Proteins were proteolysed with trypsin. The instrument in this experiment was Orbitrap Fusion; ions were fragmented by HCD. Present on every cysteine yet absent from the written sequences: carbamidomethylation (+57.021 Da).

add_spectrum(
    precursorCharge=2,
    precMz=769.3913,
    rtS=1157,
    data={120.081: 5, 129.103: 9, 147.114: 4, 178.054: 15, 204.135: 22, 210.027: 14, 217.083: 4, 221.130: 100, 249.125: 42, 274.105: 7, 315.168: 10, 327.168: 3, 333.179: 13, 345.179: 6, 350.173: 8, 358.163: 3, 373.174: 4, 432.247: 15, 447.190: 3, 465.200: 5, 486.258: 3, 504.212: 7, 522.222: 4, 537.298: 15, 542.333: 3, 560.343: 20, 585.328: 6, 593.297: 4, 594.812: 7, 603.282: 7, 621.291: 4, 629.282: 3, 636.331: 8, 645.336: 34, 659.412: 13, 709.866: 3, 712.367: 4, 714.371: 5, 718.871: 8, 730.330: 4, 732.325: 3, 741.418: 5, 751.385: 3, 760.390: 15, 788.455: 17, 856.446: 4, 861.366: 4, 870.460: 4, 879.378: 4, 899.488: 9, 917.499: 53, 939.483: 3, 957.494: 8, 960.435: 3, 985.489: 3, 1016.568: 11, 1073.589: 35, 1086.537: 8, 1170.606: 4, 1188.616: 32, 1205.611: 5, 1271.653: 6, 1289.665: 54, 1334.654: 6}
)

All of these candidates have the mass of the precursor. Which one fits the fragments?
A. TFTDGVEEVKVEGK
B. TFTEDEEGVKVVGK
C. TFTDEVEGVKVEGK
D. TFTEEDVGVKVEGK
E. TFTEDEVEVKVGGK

TFTDGVEEVKVEGK, option A. b and y ion matches: 24 for A, 10 for B, 19 for C, 16 for D and 10 for E.

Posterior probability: 99%
Identified fragments:
  147.11 y1+
  204.14 y2+
  333.18 y3+
  432.25 y4+
  560.34 y5+
  659.41 y6+
  788.46 y7+
  917.50 y8+
  1016.57 y9+
  1073.59 y10+
  537.30 y10++
  1188.62 y11+
  594.81 y11++
  1289.67 y12+
  645.34 y12++
  718.87 y13++
  249.13 b2+
  350.17 b3+
  465.20 b4+
  522.22 b5+
  621.29 b6+
  879.38 b8+
  1205.61 b11+
  1334.65 b12+
  129.10 y1-H2O+
  315.17 y3-H2O+
  542.33 y5-H2O+
  899.49 y8-H2O+
  1170.61 y11-H2O+
  1271.65 y12-H2O+
  636.33 y12-H2O++
  709.87 y13-H2O++
  447.19 b4-H2O+
  504.21 b5-H2O+
  603.28 b6-H2O+
  732.33 b7-H2O+
  861.37 b8-H2O+
  960.44 b9-H2O+
  221.13 a2+
  593.30 a6+
  760.39 p-H2O++
  217.08 int TD
  274.11 int TDG
  358.16 int VEE
  373.17 int TDGV
  486.26 int EEVK
  120.08 imm F